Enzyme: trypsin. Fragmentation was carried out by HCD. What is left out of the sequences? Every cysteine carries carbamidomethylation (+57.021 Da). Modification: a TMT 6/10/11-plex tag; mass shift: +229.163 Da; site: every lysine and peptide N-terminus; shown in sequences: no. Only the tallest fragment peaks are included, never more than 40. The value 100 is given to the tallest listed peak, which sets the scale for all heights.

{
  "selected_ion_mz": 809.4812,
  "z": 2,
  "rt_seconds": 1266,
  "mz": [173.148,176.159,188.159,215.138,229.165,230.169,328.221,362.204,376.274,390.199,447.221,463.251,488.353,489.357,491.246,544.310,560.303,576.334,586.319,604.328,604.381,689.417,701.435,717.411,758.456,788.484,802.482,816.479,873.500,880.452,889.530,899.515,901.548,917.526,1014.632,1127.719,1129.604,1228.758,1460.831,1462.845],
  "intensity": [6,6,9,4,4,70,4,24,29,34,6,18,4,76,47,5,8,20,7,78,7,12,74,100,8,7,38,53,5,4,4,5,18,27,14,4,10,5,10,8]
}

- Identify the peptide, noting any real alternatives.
  CTLLVTPDLK [confident]

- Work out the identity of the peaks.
  int. TL	215.138
tag ion	230.169
int. TLL	328.221
a1	362.204
y1	376.274
b1	390.199
a2	463.251
y2	489.357
b2	491.246
a3	576.334
b3-H2O	586.319
b3	604.328
y3	604.381
a4	689.417
y4	701.435
b4	717.411
a5	788.484
y5	802.482
b5	816.479
a6	889.530
b6-H2O	899.515
y6	901.548
b6	917.526
y7	1014.632
y8	1127.719
b8	1129.604
y9	1228.758

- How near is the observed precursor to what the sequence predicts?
  Calc. m/z 809.4861, error -6.1 ppm.

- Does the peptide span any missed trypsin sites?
  Count: 0.

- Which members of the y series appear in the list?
  y1, y2, y3, y4, y5, y6, y7, y8 and y9.

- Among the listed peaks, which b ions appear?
  b1, b2, b3, b4, b5, b6 and b8.